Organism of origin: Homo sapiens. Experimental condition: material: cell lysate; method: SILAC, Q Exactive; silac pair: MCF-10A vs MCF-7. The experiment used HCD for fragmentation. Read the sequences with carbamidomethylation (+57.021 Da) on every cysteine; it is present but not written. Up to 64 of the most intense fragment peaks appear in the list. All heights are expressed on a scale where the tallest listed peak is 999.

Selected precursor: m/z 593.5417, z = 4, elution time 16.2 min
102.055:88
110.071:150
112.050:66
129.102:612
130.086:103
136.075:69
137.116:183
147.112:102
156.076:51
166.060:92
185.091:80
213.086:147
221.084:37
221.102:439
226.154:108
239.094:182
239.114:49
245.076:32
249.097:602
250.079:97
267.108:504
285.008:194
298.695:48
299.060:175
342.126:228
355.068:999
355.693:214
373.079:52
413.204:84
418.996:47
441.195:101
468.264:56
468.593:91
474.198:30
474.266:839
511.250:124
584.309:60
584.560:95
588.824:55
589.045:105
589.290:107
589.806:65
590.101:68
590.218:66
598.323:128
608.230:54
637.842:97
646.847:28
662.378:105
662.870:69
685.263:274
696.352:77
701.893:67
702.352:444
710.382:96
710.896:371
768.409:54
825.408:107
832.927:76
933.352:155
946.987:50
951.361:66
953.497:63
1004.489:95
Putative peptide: EHPDEVEDPKNKKDAKSNYK
Assignment confidence: 99%
PTMs: none
From protein: Small acidic protein (SMAP, O00193)
Location: 155-174
Organism: Homo sapiens
Observed mass: 2370.138 Da
Annotated peaks: 102.055 a1+, 110.071 imm H, 129.102 y1-H2O+, 130.086 y1-NH3+, 136.075 imm Y, 147.112 y1+, 185.091 internal-PD-CO, 213.086 internal-PD, 226.154 internal-PK, 239.114 a2+, 245.076 internal-DE, 249.097 b2-H2O+, 267.108 b2+, 342.126 internal-PDE, 355.693 y6++, 413.204 y7++, 441.195 internal-PDEV, 474.266 y12+++, 511.250 y4+, 589.045 prec-H2O++++, 589.290 prec-NH3++++, 589.806 y10-NH3++, 590.218 b5-H2O+, 598.323 y10++, 608.230 b5+, 662.378 y11++, 685.263 internal-PDEVED, 701.893 y12-H2O++, 702.352 y18+++, 710.382 y6+, 710.896 y12++, 768.409 y13++, 825.408 y7+, 832.927 y14++, 933.352 b8-H2O+, 946.987 y16++, 951.361 b8+, 953.497 y8+, 1004.489 y17++